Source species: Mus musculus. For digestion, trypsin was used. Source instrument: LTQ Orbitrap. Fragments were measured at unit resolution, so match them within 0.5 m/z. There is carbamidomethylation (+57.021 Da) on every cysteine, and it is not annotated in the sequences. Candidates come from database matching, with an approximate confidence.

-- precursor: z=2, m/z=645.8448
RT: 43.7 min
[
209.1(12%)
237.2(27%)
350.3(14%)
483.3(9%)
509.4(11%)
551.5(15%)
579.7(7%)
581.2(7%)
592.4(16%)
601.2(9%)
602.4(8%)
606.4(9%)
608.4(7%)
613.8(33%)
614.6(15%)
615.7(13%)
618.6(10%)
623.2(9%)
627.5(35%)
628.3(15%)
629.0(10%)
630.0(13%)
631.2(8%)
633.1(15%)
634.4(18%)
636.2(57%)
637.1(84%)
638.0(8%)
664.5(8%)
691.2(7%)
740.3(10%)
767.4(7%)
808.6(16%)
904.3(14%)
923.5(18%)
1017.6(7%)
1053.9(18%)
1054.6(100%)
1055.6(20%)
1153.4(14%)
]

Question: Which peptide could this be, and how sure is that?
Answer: HVMDGSLPTSLK[+6.0201]
Confidence: firm
Other possibilities: none

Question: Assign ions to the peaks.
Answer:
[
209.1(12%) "a2"
237.2(27%) "b2"
350.3(14%) "b3-H2O"
483.3(9%) "b4"
509.4(11%) "none"
551.5(15%) "y5"
579.7(7%) "none"
581.2(7%) "none"
592.4(16%) "none"
601.2(9%) "none"
602.4(8%) "none"
606.4(9%) "none"
608.4(7%) "none"
613.8(33%) "none"
614.6(15%) "none"
615.7(13%) "none"
618.6(10%) "none"
623.2(9%) "none"
627.5(35%) "b6"
628.3(15%) "b6 isotope"
629.0(10%) "none"
630.0(13%) "none"
631.2(8%) "none"
633.1(15%) "none"
634.4(18%) "none"
636.2(57%) "none"
637.1(84%) "p-H2O²⁺"
638.0(8%) "none"
664.5(8%) "y6"
691.2(7%) "none"
740.3(10%) "b7"
767.4(7%) "none"
808.6(16%) "y8"
904.3(14%) "none"
923.5(18%) "y9"
1017.6(7%) "none"
1053.9(18%) "none"
1054.6(100%) "y10"
1055.6(20%) "y10 isotope"
1153.4(14%) "none"
]

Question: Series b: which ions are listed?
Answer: b2, b4, b6 and b7.